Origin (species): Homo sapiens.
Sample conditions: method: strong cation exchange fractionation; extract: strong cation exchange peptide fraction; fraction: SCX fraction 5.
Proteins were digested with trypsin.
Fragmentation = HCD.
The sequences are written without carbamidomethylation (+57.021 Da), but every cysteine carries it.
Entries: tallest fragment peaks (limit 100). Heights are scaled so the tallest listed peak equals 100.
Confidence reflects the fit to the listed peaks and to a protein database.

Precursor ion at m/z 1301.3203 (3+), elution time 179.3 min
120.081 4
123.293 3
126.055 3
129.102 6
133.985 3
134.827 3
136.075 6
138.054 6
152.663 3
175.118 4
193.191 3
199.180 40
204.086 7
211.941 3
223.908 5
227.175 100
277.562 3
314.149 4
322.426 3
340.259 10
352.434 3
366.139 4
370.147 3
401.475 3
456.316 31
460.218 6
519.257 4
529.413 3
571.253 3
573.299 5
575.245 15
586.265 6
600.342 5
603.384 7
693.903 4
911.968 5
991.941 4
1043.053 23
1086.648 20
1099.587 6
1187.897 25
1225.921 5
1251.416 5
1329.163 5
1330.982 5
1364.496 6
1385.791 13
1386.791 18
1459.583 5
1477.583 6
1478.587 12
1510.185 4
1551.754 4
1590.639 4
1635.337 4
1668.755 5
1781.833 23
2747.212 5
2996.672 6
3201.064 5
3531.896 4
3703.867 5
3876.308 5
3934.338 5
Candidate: ILLPSFQDSEDDDDILPNMDKNPTTPSSVIFPLVK selected as M+1, 80%; ILLPSFQ(+0.98)DSEDDDDILPNMDKNPTTPSSVIFPLVK, 5%
Protein: Mis18-binding protein 1 (MIS18BP1, Q6P0N0)
Protein positions: 1000-1034
Fragment annotation, assuming the first:
| m/z | ion |
|---|---|
| 120.081 | immonium F |
| 129.102 | y1-H2O+ |
| 199.180 | a2+ |
| 227.175 | b2+ |
| 340.259 | b3+ |
| 456.316 | y4+ |
| 460.218 | internal PSFQ |
| 575.245 | internal PSFQD |
| 586.265 | internal PNMDK |
| 603.384 | y5+ |
| 1043.053 | y19++ |
| 1086.648 | y10+ |
| 1099.587 | y20++ |
| 1187.897 | y32+++ |
| 1385.791 | y13+ |
| 1386.791 | y13+ isotope |
| 1551.754 | y28++ |